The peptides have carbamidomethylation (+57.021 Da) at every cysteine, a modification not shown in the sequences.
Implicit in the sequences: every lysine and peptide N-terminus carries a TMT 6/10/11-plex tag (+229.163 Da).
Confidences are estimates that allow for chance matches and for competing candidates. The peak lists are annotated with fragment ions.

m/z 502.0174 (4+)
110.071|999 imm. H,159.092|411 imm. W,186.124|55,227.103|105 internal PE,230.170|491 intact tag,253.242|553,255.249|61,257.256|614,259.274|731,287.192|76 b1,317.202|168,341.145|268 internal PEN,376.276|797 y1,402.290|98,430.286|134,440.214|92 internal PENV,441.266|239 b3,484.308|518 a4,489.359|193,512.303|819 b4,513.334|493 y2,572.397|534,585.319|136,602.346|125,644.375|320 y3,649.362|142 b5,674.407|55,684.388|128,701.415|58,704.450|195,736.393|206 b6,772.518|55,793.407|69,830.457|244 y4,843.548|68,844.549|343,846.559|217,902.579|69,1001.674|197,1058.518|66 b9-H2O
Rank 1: GPGAHSPENVWMHK, probability 99%
Mods: only the fixed ones
Chemical formula: C84[13C]8H139N23[15N]2O23S
Theoretical neutral mass: 2004.0405 Da
Error: -0.0 ppm
Intensity explained: 56%
Bond coverage: 9 of 13
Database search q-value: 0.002
Protein: Outer dense fiber protein 3 (MGAL_10B080979, A0A8B6DGA0)
Termini: one end was not made by the enzyme
Order not shown by the fragments: P2-G3, P7-V10

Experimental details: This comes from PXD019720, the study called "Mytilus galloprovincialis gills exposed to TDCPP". The sample under study is from Mytilus galloprovincialis. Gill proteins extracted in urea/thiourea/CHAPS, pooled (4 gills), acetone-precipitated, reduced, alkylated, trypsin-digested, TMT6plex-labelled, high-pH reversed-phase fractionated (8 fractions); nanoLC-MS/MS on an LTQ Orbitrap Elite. The sample: run type: fraction series; material: gills; mixed conditions: control, solvent control (acetone) and TDCPP 10 µg/L at 7 and 28 days; extract: high pH reversed-phase peptide fraction; fraction: fraction 6. Proteolytic enzyme: trypsin. Note that the instrument was LTQ Orbitrap Elite.